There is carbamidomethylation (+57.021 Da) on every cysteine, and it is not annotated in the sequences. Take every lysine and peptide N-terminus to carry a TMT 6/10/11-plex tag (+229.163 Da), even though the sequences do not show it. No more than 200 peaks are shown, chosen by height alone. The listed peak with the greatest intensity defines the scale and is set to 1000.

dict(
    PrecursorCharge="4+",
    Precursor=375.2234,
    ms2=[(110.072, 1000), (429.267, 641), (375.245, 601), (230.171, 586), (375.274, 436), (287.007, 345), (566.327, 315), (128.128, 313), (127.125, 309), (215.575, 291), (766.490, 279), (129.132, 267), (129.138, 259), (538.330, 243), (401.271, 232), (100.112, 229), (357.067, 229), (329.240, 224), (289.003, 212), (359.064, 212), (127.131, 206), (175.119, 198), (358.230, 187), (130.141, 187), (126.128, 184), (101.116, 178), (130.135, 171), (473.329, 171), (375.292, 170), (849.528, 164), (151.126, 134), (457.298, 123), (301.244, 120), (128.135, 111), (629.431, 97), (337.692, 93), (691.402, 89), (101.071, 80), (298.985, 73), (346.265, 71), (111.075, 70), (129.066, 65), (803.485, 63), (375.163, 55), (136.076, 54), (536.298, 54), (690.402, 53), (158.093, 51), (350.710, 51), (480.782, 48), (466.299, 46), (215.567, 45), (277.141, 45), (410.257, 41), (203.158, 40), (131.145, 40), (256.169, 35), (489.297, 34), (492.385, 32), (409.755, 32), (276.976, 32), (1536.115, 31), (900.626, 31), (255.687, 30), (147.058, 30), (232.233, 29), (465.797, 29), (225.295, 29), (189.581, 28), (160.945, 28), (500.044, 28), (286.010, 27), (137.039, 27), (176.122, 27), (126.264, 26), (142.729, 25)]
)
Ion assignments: 101.071 (Q immonium) | 110.072 (H immonium) | 111.075 (H immonium isotope) | 126.128 (reporter) | 127.125 (reporter) | 127.131 (reporter) | 128.128 (reporter) | 128.135 (reporter) | 129.132 (reporter) | 129.138 (reporter) | 130.135 (reporter) | 130.141 (reporter) | 131.145 (reporter) | 230.171 (tag ion) | 256.169 (y4+++) | 301.244 (a1+) | 329.240 (b1+) | 457.298 (b2+) | 473.329 (y2+) | 629.431 (y3+) | 766.490 (y4+) | 849.528 (y5-CH4SO+)
Suggested sequence: VQQM[+15.9949]HRPK
Assignment confidence: 0.98
Modifications: oxidation on M4; Monoisotopic mass: 1496.8651 Da; Error: -0.4 ppm; Cleavages seen: 5 of 7; Residues the ladder does not order: Q3-M4, P7-K8

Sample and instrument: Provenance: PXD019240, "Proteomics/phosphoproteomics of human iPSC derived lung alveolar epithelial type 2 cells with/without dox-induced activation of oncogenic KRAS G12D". This one is from Homo sapiens. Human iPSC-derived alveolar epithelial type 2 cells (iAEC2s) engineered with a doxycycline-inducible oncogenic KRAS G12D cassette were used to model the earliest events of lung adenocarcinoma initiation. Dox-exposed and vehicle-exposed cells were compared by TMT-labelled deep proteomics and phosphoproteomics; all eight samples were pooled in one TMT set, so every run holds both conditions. Sample conditions: strain: iPSC line with NKX2-1 GFP and SFTPC tdTomato reporters; material: iPSC-derived alveolar epithelial type 2 cells; genotype: doxycycline-inducible KRAS G12D in AAVS1; extract: whole proteome; tmt mix: doxycycline vs vehicle. For digestion, trypsin was used. Instrument: Q Exactive HF-X. These are deconvoluted peaks, so an ion of higher charge, the precursor included, can appear at its 1+ m/z.